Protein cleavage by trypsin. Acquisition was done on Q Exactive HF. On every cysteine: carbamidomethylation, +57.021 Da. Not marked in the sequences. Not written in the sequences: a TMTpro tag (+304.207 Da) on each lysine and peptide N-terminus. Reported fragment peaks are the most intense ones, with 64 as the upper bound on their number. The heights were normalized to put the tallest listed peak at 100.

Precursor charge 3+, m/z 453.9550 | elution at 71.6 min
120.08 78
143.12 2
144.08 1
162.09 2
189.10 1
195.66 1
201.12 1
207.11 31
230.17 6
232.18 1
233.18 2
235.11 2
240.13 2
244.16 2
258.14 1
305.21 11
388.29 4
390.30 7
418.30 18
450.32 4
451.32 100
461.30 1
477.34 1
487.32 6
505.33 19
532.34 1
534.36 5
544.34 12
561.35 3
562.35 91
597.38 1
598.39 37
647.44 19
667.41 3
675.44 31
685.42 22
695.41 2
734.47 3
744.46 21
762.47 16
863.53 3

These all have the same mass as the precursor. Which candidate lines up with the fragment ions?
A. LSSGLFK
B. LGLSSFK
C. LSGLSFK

Final answer: C, LSGLSFK.

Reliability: 99%
Explained peaks: 451.32: y1 | 562.35: b3 | 120.08: immonium F | 598.39: y2 | 207.11: internal SF-CO | 675.44: b4 | 685.42: y3 | 744.46: b5-H2O | 647.44: a4 | 505.33: b2 | 418.30: b1 | 762.47: b5 | 544.34: b3-H2O | 305.21: intact tag | 390.30: a1 | 487.32: b2-H2O | 534.36: a3 | 734.47: a5 | 667.41: y3-H2O | 235.11: internal SF | 240.13: internal SGL-H2O | 477.34: a2 | 201.12: internal LS | 258.14: internal SGL